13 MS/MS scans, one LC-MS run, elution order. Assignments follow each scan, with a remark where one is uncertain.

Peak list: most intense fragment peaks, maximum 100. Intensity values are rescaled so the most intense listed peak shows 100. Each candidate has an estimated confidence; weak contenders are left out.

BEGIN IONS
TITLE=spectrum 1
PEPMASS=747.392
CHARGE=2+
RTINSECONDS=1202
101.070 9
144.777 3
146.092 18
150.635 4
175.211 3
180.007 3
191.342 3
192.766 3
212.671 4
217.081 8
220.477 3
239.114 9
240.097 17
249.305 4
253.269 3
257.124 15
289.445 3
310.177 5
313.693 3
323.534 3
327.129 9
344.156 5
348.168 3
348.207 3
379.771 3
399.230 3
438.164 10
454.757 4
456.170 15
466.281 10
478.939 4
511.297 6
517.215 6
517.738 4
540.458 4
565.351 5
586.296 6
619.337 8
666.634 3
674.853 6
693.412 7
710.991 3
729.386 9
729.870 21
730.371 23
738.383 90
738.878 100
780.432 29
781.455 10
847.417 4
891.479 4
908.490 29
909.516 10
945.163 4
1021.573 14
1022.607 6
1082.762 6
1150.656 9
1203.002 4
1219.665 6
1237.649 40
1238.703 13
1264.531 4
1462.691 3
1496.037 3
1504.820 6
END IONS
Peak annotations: 310.18: y2 +YK, 466.28: y3 +R, 565.35: y4 +V, 693.41: y5 +Q, 780.43: y6 +S, 908.49: y7 +Q, 454.76: y7²⁺, 1021.57: y8 +L, 511.30: y8²⁺, 1237.65: y10 +SE, 619.34: y10²⁺, 257.12: b2 +QQ, 344.16: b3 +S, 891.48: y7-NH3, 1219.67: y10-H2O, 674.85: y11-NH3²⁺, 239.11: b2-H2O, 240.10: b2-NH3, 327.13: b3-NH3, 456.17: b4-NH3, 101.07: a1, 738.38: precursor-H2O²⁺, 738.88: precursor-NH3²⁺, 217.08: int. SE
Rank 1: QQSELQSQVRYK [almost certain]
Modifications: none
Protein match: LIM and SH3 domain protein 1 (LASP1, Q14847)
Species: Homo sapiens

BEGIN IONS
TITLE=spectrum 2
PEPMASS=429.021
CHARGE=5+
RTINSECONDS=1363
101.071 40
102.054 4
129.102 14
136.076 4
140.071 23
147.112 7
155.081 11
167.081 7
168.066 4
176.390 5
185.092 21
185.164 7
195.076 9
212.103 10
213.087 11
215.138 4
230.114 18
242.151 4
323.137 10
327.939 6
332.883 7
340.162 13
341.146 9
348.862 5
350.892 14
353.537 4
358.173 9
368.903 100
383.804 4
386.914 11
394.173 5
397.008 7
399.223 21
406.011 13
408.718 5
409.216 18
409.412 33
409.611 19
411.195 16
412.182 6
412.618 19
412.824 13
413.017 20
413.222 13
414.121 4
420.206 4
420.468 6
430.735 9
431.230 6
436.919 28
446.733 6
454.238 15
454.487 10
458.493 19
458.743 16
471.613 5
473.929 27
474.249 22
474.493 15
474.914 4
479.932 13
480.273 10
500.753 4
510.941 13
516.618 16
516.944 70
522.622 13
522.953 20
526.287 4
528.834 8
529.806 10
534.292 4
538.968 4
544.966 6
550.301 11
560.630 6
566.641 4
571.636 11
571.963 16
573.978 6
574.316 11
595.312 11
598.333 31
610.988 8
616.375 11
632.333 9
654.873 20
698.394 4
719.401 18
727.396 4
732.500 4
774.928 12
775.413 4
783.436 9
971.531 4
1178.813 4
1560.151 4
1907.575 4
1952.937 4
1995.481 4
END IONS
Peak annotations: 147.11: y1 +K, 529.81: y8²⁺, 353.54: y8³⁺, 598.33: y9²⁺ +H, 399.22: y9³⁺, 654.87: y10²⁺ +L, 436.92: y10³⁺, 719.40: y11²⁺ +E, 479.93: y11³⁺, 783.44: y12²⁺ +Q, 522.62: y12³⁺, 571.64: y13³⁺ +M(ox), 595.31: y14³⁺ +A, 230.11: b2 +QT, 358.17: b3 +Q, 129.10: y1-H2O, 212.10: b2-H2O, 213.09: b2-NH3, 340.16: b3-H2O, 341.15: b3-NH3, 411.20: b4-H2O, 412.18: b4-NH3, 101.07: a1, 102.05: Imm-E, 522.95: y12³⁺ M+1
Rank 1: QTQAM(ox)QELHRVELEREK [almost certain]
Modifications: oxidation on M5
Protein match: GTPase IMAP family member 4 (GIMAP4, Q9NUV9)
Species: Homo sapiens

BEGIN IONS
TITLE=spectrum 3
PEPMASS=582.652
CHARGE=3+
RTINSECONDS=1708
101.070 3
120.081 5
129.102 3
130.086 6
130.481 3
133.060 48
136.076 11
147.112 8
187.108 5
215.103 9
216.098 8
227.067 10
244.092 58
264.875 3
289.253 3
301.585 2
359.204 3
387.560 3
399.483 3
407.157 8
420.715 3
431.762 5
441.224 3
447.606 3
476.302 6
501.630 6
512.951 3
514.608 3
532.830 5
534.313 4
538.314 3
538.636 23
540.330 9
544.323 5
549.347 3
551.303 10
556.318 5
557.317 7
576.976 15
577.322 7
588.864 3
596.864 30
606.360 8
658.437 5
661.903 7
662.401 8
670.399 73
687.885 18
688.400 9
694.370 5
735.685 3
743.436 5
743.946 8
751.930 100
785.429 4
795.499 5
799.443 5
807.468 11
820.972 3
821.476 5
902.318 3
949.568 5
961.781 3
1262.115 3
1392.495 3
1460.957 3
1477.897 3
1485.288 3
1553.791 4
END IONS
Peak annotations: 147.11: y1 +K, 658.44: y5, 795.50: y6 +H, 476.30: y7²⁺ +R, 540.33: y8²⁺ +Q, 596.86: y9²⁺ +L, 670.40: y10²⁺ +F, 751.93: y11²⁺ +Y, 244.09: b2 +DQ, 407.16: b3 +Y, 129.10: y1-H2O, 130.09: y1-NH3, 227.07: b2-NH3, 216.10: a2, 576.98: precursor-NH3³⁺, 101.07: Imm-Q, 120.08: Imm-F, 136.08: Imm-Y
Rank 1: DQYFLQRHELLRK [almost certain]
Modifications: none
Protein match: Serine/threonine-protein kinase 10 (STK10, O94804)
Species: Homo sapiens

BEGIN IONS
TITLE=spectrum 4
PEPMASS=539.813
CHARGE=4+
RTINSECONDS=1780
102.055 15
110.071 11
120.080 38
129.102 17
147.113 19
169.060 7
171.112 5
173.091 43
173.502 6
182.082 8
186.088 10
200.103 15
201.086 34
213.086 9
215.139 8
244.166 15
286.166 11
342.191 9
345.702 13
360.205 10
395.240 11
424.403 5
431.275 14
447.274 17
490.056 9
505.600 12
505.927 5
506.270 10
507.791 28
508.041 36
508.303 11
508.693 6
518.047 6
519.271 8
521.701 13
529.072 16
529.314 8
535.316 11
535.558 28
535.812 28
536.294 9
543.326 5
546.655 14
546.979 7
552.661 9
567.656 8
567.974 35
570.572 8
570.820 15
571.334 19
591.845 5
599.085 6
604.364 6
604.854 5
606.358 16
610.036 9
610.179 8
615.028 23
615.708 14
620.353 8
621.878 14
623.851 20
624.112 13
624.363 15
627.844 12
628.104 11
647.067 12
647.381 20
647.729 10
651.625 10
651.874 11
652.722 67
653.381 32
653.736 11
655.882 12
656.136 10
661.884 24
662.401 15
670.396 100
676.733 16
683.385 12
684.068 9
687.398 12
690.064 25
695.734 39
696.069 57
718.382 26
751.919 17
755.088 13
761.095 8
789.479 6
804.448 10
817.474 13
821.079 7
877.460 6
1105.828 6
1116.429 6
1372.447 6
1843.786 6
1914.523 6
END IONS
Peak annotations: 147.11: y1 +K, 621.88: y10²⁺, 670.40: y11²⁺ +P, 447.27: y11³⁺, 529.31: y13³⁺ +FV, 615.03: y15³⁺ +TR, 652.72: y16³⁺ +I, 695.73: y17³⁺ +E, 201.09: b2 +AE, 286.17: b5²⁺ +ITR, 718.38: b6 +F, 129.10: y1-H2O, 661.88: y11-NH3²⁺, 173.09: a2, 535.32: precursor-H2O⁴⁺, 535.56: precursor-NH3⁴⁺, 102.06: Imm-E, 120.08: Imm-F, 535.81: precursor-NH3⁴⁺ M+1, 696.07: y17³⁺ M+1
Rank 1: AEITRFVPTALRVRRENK [highly likely]
Modifications: none
Protein match: WW domain-binding protein 11 (WBP11, Q9Y2W2)
Species: Homo sapiens

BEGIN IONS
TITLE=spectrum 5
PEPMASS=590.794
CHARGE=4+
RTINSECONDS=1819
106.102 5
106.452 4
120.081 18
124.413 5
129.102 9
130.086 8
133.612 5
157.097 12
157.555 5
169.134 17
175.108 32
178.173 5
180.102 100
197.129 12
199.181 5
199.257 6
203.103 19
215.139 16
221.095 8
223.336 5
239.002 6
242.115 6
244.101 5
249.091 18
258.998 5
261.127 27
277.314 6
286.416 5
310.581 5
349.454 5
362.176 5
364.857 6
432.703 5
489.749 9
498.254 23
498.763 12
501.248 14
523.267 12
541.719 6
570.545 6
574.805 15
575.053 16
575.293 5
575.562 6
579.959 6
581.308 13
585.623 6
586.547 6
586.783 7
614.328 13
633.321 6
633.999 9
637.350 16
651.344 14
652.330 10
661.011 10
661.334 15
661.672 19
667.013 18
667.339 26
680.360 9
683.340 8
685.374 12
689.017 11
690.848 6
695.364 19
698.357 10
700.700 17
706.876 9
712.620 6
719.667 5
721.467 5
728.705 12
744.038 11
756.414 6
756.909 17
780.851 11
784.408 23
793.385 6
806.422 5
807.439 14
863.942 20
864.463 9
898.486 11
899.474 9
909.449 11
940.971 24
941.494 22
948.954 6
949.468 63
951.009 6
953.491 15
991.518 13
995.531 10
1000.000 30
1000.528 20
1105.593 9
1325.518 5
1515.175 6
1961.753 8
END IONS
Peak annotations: 637.35: y5, 784.41: y6 +F, 498.25: y8²⁺ +PN, 706.88: y11²⁺ +RFN, 863.94: y14²⁺ +NTV, 949.47: y16²⁺ +GN, 633.32: y16³⁺, 1000.00: y17²⁺ +T, 667.01: y17³⁺, 261.13: b2 +LM(ox), 362.18: b3 +T, 683.34: b12²⁺, 129.10: y1-H2O, 130.09: y1-NH3, 489.75: y8-NH3²⁺, 698.36: y11-NH3²⁺, 940.97: y16-NH3²⁺, 197.13: b2-CH4SO, 586.55: precursor-NH3⁴⁺, 120.08: Imm-F
Rank 1: LM(ox)TTGNNTVRFNPNFYRNGK [highly likely]
Modifications: oxidation on M2
Protein match: Ubiquitin-conjugating enzyme E2 Z (UBE2Z, Q9H832)
Species: Homo sapiens

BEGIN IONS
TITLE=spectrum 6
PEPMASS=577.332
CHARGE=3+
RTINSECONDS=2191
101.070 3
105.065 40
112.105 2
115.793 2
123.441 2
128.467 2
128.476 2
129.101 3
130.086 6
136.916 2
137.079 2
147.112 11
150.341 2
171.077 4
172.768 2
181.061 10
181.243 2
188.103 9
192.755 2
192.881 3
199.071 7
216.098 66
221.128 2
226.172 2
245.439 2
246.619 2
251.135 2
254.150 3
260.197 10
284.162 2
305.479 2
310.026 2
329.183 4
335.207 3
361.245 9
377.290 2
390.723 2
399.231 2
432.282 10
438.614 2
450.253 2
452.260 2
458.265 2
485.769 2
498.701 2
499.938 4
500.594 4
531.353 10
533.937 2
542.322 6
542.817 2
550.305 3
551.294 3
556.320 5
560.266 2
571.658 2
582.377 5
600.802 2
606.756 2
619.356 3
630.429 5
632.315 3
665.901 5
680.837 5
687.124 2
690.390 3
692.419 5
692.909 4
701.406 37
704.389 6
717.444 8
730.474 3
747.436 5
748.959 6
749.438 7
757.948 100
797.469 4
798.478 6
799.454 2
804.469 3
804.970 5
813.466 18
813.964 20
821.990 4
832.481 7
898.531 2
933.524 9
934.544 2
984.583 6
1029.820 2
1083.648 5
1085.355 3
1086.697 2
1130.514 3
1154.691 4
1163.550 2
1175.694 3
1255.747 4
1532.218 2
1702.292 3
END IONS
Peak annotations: 147.11: y1 +K, 260.20: y2 +L, 361.25: y3 +T, 432.28: y4 +A, 531.35: y5 +V, 630.43: y6 +V, 717.44: y7 +S, 832.48: y8 +D, 933.52: y9 +T, 701.41: y13²⁺, 757.95: y14²⁺ +L, 821.99: y15²⁺ +Q, 216.10: b2 +SQ, 329.18: b3 +L, 556.32: b5 +AR, 335.21: b6²⁺ +I, 797.47: b7 +Q, 399.23: b7²⁺, 129.10: y1-H2O, 130.09: y1-NH3, 458.27: y9-H2O²⁺, 749.44: y14-NH3²⁺, 813.47: y15-NH3²⁺, 199.07: b2-NH3, 390.72: b7-NH3²⁺, 188.10: a2, 571.66: precursor-NH3³⁺, 101.07: Imm-Q, 813.96: y15-NH3²⁺ M+1
Rank 1: SQLARIQTDSVVATLK [almost certain]
Modifications: none
Protein match: Porphobilinogen deaminase (HMBS, P08397)
Species: Homo sapiens

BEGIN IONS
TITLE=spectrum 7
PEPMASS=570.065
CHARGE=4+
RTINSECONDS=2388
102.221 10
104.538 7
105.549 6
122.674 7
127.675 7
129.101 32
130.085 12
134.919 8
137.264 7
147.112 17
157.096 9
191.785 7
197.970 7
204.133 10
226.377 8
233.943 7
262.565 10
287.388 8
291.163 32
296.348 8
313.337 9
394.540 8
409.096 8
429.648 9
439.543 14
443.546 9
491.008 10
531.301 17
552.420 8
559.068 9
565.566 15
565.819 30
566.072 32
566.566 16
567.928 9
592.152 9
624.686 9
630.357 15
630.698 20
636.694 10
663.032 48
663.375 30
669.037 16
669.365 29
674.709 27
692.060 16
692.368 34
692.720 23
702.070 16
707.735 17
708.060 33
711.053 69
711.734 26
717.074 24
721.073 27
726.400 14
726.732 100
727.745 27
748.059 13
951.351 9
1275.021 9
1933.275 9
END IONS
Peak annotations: 147.11: y1 +K, 204.13: y2 +G, 291.16: y3 +S, 674.71: y19³⁺, 707.74: y20³⁺ +V, 726.73: y21³⁺ +G, 157.10: b2 +VG, 663.03: b19³⁺, 711.05: b21³⁺ +SG, 130.09: y1-NH3, 129.10: a2, 565.57: precursor-H2O⁴⁺, 565.82: precursor-NH3⁴⁺, 566.07: precursor-NH3⁴⁺ M+1
Rank 1: VGVN(deam)GFGRIGRLVTRAAFNSGK [more likely than not]; VGVNGFGRIGRLVTRAAFN(deam)SGK [less likely]
Protein match: Glyceraldehyde-3-phosphate dehydrogenase (GAPDH, P04406)
Species: Homo sapiens

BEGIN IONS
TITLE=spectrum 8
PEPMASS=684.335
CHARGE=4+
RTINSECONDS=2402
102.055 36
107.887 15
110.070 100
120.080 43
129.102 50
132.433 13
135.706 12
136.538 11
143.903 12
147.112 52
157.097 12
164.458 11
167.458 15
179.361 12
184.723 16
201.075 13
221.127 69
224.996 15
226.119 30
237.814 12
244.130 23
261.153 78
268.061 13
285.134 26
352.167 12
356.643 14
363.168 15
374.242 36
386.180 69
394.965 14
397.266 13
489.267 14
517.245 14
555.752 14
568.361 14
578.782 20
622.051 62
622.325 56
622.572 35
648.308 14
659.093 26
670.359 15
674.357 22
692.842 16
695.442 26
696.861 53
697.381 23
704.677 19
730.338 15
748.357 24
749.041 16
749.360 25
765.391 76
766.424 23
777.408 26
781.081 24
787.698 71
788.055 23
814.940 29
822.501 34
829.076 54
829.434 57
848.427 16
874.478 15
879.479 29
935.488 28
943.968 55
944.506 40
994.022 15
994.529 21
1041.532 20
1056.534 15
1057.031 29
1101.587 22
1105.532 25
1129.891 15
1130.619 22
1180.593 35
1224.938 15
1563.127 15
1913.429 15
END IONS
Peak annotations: 147.11: y1 +K, 261.15: y2 +N, 374.24: y3 +I, 489.27: y4 +D, 674.36: y6 +NA, 874.48: y8 +SL, 696.86: y12²⁺, 765.39: y13²⁺ +H, 814.94: y14²⁺ +V, 943.97: y16²⁺ +EE, 829.08: y21³⁺, 386.18: b3 +TFH, 749.04: b19³⁺, 129.10: y1-H2O, 244.13: y2-NH3, 730.34: b6-H2O, 221.13: a2, 363.17: int. FNT, 102.06: Imm-E, 110.07: Imm-H, 120.08: Imm-F
Rank 1: TFHFNTVEEVHSRFQSLNADINK isolated at M+1 [about even]; TFHFN(deam)TVEEVHSRFQSLNADINK [less likely]
Protein match: Leukocyte elastase inhibitor (SERPINB1, P30740)
Species: Homo sapiens

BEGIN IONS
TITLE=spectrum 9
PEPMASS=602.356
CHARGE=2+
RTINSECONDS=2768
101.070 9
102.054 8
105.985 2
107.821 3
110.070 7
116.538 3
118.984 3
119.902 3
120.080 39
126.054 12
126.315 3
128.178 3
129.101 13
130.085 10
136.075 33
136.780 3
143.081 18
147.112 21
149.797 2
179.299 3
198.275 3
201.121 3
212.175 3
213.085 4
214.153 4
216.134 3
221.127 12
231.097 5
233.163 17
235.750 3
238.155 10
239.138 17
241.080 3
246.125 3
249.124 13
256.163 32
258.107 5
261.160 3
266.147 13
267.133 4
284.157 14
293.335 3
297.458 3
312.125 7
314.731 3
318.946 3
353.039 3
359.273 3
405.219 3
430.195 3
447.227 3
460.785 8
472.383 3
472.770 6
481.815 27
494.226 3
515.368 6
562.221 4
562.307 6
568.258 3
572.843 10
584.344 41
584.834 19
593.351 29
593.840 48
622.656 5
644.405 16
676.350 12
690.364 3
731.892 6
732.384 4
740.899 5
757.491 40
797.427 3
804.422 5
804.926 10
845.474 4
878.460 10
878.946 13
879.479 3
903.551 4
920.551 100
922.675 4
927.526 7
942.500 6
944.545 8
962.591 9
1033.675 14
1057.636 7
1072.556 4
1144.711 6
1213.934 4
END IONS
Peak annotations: 147.11: y1 +K, 515.37: y4 +RVL, 644.41: y5 +E, 757.49: y6 +L, 920.55: y7 +Y, 460.79: y7²⁺, 284.16: b2 +(ac)-QL, 447.23: b3 +Y, 472.77: b7²⁺, 129.10: y1-H2O, 130.09: y1-NH3, 266.15: b2-H2O, 267.13: b2-NH3, 430.20: b3-NH3, 143.08: a1, 256.16: a2, 593.35: precursor-H2O²⁺, 593.84: precursor-NH3²⁺, 101.07: Imm-Q, 102.05: Imm-E, 136.08: Imm-Y
Rank 1: (ac)-QLYLERVLK [almost certain]
Modifications: acetylation on the N-terminus
Protein match: Actin-related protein 2 (ACTR2, P61160)
Species: Homo sapiens

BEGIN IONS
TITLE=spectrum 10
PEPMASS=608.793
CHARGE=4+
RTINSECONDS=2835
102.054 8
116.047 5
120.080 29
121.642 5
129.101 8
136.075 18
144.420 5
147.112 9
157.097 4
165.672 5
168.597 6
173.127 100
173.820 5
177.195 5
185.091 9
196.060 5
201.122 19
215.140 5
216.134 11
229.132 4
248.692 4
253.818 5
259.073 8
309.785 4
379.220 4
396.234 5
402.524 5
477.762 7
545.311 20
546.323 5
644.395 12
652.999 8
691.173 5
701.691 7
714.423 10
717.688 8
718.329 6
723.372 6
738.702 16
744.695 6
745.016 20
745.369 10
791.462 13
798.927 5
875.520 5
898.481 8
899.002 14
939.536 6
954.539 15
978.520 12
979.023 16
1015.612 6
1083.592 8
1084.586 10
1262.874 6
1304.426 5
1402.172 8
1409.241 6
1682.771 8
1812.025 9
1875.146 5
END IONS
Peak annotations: 147.11: y1 +K, 545.31: y4 +NQR, 644.40: y5 +V, 791.46: y6 +F, 396.23: y6²⁺, 477.76: y7²⁺ +Y, 898.48: y14²⁺, 744.70: y17³⁺ +EM(ox)C(cam), 201.12: b2 +SL, 129.10: y1-H2O, 173.13: a2, 102.05: Imm-E, 120.08: Imm-F, 136.08: Imm-Y
Rank 1: SLEM(ox)C(cam)SIQRDIEYFVNQRK [highly likely]
Modifications: oxidation on M4 and carbamidomethylation on C5
Protein match: Proline-serine-threonine phosphatase-interacting protein 2 (PSTPIP2, Q9H939)
Species: Homo sapiens

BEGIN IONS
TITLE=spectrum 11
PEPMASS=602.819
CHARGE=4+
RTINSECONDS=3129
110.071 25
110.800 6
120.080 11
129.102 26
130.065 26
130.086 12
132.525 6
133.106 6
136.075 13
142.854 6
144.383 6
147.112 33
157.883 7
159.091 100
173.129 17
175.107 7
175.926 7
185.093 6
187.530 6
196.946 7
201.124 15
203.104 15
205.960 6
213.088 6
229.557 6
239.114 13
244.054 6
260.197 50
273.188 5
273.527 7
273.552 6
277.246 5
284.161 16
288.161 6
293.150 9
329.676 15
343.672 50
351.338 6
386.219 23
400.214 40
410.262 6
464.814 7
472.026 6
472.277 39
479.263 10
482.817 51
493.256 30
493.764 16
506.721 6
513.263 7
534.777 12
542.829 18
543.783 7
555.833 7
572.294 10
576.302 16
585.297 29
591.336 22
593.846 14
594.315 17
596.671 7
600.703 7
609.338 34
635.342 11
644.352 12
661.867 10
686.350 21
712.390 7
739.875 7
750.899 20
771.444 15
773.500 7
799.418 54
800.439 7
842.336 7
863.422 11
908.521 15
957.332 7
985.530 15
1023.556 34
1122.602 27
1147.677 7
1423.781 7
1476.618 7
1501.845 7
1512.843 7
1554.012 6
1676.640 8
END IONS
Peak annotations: 147.11: y1 +K, 260.20: y2 +L, 472.28: y4 +PD, 609.34: y5 +H, 1122.60: y9, 661.87: y11²⁺ +TV, 1423.78: y12 +T, 712.39: y12²⁺, 239.11: b2 +TH, 686.35: b5 +RYQ, 343.67: b5²⁺, 799.42: b6 +I, 400.21: b6²⁺, 493.26: b7²⁺ +W, 543.78: b8²⁺ +T, 129.10: y1-H2O, 130.09: y1-NH3, 591.34: y5-H2O, 534.78: b8-H2O²⁺, 585.30: b9-H2O²⁺, 173.13: int. TV-CO, 175.11: int. TT-CO, 185.09: int. PD-CO, 201.12: int. TV, 203.10: int. TT, 213.09: int. PD, 110.07: Imm-H, 136.08: Imm-Y, 159.09: Imm-W
Rank 1: THRYQIWTTVVDWIHPDLK [almost certain]
Modifications: none
Protein match: Complement factor I (CFI, P05156)
Species: Homo sapiens

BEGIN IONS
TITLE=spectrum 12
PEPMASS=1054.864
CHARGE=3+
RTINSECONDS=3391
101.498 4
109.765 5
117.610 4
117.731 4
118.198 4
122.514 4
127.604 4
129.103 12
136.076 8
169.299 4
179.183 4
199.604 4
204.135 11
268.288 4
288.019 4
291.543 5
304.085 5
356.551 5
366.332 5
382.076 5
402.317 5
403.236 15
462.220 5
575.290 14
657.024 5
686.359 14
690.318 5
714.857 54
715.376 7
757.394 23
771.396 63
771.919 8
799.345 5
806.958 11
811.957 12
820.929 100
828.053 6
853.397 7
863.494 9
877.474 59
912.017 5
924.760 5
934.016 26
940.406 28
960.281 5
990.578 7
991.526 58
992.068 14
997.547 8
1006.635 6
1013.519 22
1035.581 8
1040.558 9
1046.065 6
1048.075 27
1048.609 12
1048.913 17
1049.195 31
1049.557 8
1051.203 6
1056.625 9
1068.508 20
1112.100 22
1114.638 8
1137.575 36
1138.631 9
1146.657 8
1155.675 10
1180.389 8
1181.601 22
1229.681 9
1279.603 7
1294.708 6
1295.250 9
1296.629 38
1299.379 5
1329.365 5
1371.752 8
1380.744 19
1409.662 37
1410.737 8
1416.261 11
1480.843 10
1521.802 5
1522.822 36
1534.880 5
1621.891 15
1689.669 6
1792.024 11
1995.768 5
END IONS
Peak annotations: 204.14: y2 +GK, 403.24: y4 +AQ, 575.29: y6 +GD, 690.32: y7 +D, 940.41: y9 +SY, 1409.66: y13, 1013.52: y19²⁺, 1137.58: b10, 714.86: b13²⁺ +PHG, 771.40: b14²⁺ +L, 820.93: b15²⁺ +V, 877.47: b16²⁺ +L, 934.02: b17²⁺ +L, 991.53: b18²⁺ +D, 1048.08: b19²⁺ +L, 1112.10: b20²⁺ +Q, 129.10: y1-H2O, 1049.20: precursor-NH3³⁺, 136.08: Imm-Y
Rank 1: N(deam)GSFANLRIYPHGLVLLDLQSYDGDAQGK [more likely than not]; NGSFAN(deam)LRIYPHGLVLLDLQSYDGDAQGK [less likely]
Protein match: Spermine synthase (SMS, P52788)
Species: Homo sapiens

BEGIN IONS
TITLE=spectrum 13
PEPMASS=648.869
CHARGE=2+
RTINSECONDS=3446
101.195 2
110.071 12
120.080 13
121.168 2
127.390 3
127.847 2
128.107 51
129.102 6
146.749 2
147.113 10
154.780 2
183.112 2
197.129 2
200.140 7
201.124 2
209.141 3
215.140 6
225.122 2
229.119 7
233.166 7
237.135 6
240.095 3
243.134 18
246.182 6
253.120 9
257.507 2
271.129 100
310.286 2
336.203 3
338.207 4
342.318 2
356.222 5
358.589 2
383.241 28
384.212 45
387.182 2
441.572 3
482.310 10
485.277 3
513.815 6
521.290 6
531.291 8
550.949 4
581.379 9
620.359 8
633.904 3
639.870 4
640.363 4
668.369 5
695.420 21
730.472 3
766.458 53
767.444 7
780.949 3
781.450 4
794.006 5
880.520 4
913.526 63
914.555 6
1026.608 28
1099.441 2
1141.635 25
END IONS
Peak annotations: 147.11: y1 +K, 246.18: y2 +V, 383.24: y3 +H, 482.31: y4 +V, 581.38: y5 +V, 695.42: y6 +N, 766.46: y7 +A, 913.53: y8 +F, 1026.61: y9 +L, 513.82: y9²⁺, 1141.64: y10 +D, 271.13: b2 +(ac)-LD, 384.21: b3 +L, 129.10: y1-H2O, 253.12: b2-H2O, 128.11: a1, 243.13: a2, 356.22: a3, 639.87: precursor-H2O²⁺, 640.36: precursor-NH3²⁺, 201.12: int. DL-CO, 209.14: int. VH-CO, 229.12: int. DL, 237.14: int. VH, 336.20: int. VVH, 110.07: Imm-H, 120.08: Imm-F
Rank 1: (ac)-LDLFANVVHVK [almost certain]
Modifications: acetylation on the N-terminus
Protein match: Isocitrate dehydrogenase [NAD] subunit beta, mitochondrial (IDH3B, O43837)
Species: Homo sapiens

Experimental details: This one is from Homo sapiens. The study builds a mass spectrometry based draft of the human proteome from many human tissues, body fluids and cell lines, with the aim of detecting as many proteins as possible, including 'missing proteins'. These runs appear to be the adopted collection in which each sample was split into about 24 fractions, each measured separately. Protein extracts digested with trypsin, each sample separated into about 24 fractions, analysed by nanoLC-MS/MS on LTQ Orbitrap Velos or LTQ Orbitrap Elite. Peptides were produced with trypsin as the protease. The data were collected using HCD fragmentation.